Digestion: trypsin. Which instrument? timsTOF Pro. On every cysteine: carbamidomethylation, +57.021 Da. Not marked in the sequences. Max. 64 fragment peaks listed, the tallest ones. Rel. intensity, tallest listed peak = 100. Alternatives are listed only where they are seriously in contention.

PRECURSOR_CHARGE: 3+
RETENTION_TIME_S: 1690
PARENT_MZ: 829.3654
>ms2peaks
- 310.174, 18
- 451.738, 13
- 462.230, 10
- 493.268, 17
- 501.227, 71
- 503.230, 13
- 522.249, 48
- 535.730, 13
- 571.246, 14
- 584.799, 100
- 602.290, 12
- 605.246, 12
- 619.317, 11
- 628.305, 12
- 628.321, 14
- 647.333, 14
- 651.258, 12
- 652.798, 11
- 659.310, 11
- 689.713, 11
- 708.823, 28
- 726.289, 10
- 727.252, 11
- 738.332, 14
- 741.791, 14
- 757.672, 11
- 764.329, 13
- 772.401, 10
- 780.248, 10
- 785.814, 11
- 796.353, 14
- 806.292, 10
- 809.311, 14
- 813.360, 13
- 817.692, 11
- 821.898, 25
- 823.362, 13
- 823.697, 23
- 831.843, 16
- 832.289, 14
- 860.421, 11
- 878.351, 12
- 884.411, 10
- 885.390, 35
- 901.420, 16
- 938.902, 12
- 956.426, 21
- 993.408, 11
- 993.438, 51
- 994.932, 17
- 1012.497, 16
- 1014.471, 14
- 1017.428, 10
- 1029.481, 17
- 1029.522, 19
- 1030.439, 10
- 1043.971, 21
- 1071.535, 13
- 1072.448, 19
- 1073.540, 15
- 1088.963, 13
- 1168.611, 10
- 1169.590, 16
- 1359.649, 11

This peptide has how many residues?
Length: 23 residues.

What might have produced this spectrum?
  TPSNTPSAEADCSPGLELHPDYK | 0.98

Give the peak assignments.
310.174 [y2], 501.227 [b5], 522.249 [y4], 584.799 [y10^2], 619.317 [y11-H2O^2], 628.321 [y11^2], 659.310 [y5], 738.332 [b8-H2O], 772.401 [y6], 823.362 [p-H2O^3], 823.697 [p-NH3^3], 884.411 [y7-NH3], 885.390 [b9], 901.420 [y16^2], 956.426 [b10], 993.438 [y18^2], 1043.971 [y19^2], 1071.535 [y9], 1088.963 [b21^2], 1168.611 [y10]

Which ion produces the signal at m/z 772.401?
At m/z 772.401: y6, corresponding to the last 6 residues (LHPDYK), charge 1+.